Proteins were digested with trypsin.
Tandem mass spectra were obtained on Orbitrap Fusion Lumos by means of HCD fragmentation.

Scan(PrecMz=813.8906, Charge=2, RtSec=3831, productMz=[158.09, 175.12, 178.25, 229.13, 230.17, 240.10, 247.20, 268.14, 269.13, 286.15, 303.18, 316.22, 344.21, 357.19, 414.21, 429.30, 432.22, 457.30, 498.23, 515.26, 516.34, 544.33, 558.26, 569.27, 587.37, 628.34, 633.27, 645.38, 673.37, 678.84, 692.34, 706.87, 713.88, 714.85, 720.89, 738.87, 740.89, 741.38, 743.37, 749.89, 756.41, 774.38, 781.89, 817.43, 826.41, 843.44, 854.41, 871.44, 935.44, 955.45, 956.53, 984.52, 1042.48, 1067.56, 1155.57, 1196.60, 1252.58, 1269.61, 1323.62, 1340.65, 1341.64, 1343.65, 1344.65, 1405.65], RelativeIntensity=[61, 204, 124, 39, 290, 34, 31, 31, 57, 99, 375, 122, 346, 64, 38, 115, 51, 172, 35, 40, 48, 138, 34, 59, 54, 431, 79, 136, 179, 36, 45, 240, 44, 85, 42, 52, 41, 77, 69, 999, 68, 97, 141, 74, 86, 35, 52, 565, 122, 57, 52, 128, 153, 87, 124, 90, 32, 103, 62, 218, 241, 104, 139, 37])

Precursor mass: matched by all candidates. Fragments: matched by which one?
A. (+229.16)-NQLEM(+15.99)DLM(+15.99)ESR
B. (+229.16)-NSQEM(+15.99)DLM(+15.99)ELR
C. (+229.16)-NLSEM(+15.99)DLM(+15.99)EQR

C, sequence (+229.16)-NLSEM(+15.99)DLM(+15.99)EQR. Series b and y, matched ions: 2 for A, 2 for B and 9 for C.

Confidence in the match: 99%
Fragment annotation: y1 at 175.12 | y2 at 303.18 | y3 at 432.22 | y5 at 692.34 | b1 at 344.21 | b2 at 457.30 | b3 at 544.33 | b4 at 673.37 | b6 at 935.44 | y1-NH3 at 158.09 | y2-NH3 at 286.15 | y3-H2O at 414.21 | y4-CH4SO at 515.26 | y5-CH4SO at 628.34 | y6-CH4SO at 743.37 | b5-CH4SO at 756.41 | b6-CH4SO at 871.44 | b7-CH4SO at 984.52 | a1 at 316.22 | a2 at 429.30 | a3 at 516.34 | a4 at 645.38 | p-CH4SO(2+) at 781.89 | whole tag at 230.17